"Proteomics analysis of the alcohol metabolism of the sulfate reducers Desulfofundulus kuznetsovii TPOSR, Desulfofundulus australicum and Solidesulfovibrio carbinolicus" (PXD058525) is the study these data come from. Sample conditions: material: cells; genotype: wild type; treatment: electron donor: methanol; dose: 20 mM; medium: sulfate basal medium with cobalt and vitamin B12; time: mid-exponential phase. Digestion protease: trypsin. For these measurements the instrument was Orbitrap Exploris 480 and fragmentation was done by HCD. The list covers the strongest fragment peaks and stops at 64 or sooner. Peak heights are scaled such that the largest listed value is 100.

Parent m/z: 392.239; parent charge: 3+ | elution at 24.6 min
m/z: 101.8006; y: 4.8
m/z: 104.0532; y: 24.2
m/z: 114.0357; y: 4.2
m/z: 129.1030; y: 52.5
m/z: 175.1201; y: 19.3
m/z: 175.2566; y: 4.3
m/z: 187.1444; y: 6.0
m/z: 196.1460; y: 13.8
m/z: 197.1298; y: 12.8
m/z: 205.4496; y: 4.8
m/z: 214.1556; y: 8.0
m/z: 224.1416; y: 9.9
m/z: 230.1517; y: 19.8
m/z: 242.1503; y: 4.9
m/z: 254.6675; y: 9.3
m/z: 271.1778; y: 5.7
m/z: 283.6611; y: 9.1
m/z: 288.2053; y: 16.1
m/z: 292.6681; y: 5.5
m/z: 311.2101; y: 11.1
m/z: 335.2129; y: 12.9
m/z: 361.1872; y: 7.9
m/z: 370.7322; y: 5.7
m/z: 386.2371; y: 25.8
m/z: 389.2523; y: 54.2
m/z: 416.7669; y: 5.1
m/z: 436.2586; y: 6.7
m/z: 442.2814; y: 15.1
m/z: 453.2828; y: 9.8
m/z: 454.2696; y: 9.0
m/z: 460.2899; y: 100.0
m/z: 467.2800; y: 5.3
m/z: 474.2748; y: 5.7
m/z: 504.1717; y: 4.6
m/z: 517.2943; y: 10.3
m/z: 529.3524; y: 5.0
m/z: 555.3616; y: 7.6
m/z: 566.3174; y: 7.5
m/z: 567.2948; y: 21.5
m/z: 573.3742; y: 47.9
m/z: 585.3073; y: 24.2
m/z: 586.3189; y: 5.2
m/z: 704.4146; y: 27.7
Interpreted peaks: 175.1201 [y1 +R] | 288.2053 [y2 +L] | 389.2523 [y3 +T] | 460.2899 [y4 +A] | 573.3742 [y5 +L] | 704.4146 [y6 +M] | 467.2800 [y8^2+ +TK] | 242.1503 [b2 +QL] | 271.1778 [y2-NH3] | 442.2814 [y4-H2O] | 555.3616 [y5-H2O] | 224.1416 [b2-H2O] | 453.2828 [b4-H2O] | 454.2696 [b4-NH3] | 585.3073 [b5-NH3] | 292.6681 [b5-H2O^2+] | 214.1556 [a2] | 386.2371 [prec-H2O^3+] | 230.1517 [internal TK] | 474.2748 [internal LTKM] | 104.0532 [M immonium]
What it could be:
#1 QLTKMLATLR (confidence 99%)
Modified residues: none | Molecular formula: C51H95N15O14S | Monoisotopic mass: 1173.6904 Da | Intensity explained: 66% | Bond coverage: 7 of 9 | Measured neutral mass: 1173.695 Da